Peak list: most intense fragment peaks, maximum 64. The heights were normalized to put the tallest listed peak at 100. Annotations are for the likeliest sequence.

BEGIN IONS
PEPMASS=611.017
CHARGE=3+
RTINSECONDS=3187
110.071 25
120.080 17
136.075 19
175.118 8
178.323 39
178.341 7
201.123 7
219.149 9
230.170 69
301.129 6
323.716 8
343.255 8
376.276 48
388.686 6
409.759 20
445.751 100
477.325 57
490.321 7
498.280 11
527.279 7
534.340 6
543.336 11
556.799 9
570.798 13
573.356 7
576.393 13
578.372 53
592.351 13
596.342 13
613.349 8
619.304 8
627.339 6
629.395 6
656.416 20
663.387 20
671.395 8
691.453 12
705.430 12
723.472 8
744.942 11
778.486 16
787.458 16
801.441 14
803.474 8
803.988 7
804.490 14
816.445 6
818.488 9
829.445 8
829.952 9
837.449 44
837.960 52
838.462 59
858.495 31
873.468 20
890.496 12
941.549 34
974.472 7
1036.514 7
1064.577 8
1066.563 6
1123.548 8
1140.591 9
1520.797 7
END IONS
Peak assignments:
376.276,y1 +K[TMT6plex]
477.325,y2 +T
578.372,y3 +T
691.453,y4 +I
778.486,y5 +S
941.549,y6 +Y
343.255,b1 +[TMT6plex]-I
490.321,b2 +F
323.716,b3++ +R
890.496,b5 +ED
445.751,b5++
527.279,b6++ +Y
1140.591,b7 +S
570.798,b7++
627.339,b8++ +I
629.395,b3-NH3
873.468,b5-NH3
201.123,internal-SI
120.080,imm. F
136.075,imm. Y
230.170,intact tag
Suggested sequence: [TMT6plex]-IFREDYSITTK[TMT6plex]
Match confidence: 0.99
Could also be: nothing close
Modified residues: a TMT 6/10/11-plex tag on the N-terminus and a TMT 6/10/11-plex tag on K11
Calculated monoisotopic mass: 1830.0293 Da
Bonds covered: 9 of 10
Protein: Probable ATP-dependent RNA helicase DDX23 (DDX23, Q9BUQ8)
Location: 372-382
Taxon: Homo sapiens
Precursor neutral mass: 1830.029 Da
Order taken from the database: E4-D5

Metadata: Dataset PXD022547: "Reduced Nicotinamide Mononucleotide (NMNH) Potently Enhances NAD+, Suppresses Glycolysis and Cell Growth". The sample comes from Homo sapiens. The sample: material: cultured cells. Digest: trypsin. Instrument and fragmentation method: Orbitrap Fusion Lumos, HCD.